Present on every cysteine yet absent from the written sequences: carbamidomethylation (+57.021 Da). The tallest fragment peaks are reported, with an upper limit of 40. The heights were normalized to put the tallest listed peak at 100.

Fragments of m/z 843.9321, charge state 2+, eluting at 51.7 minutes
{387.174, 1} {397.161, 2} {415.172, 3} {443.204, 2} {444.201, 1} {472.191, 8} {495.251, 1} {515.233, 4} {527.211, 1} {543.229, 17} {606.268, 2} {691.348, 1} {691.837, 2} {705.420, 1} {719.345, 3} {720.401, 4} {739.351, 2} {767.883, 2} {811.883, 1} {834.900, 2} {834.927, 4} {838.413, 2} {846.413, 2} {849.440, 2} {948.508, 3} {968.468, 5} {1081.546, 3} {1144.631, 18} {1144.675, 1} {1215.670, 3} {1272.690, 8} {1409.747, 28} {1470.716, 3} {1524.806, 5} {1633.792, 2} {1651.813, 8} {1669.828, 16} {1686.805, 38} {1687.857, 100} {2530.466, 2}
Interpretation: YNHGAPVVEGEVFLR
Estimated probability: 0.99
Molecular formula: C77H115N21O22 | Calculated mass: 1685.8526 Da | Matched intensity: 35% | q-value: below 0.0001 | Protein: Complement component 5 (c5, A0A8C9XJE4) | Measured neutral mass: 1685.850 Da | Order taken from the database: Y1-N2, P6-V7, G10-R15
Annotation: 387.174 a3; 397.161 b3-H2O; 415.172 b3; 444.201 a4; 472.191 b4; 515.233 a5; 543.229 b5; 720.401 y6; 739.351 b7; 834.927 parent-H2O++; 838.413 b8; 849.440 y7; 948.508 y8; 1144.631 y10; 1215.670 y11; 1272.690 y12; 1409.747 y13
Likely co-fragmented peptide: FGTHYLSEGSLGGSFK (2+), giving 443.204 b4; 495.251 y5; 606.268 b5; 719.345 b6; 968.468 y10; 1081.546 y11

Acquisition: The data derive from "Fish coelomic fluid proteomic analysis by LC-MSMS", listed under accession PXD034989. Digestion protease: trypsin. Instrument: timsTOF Pro.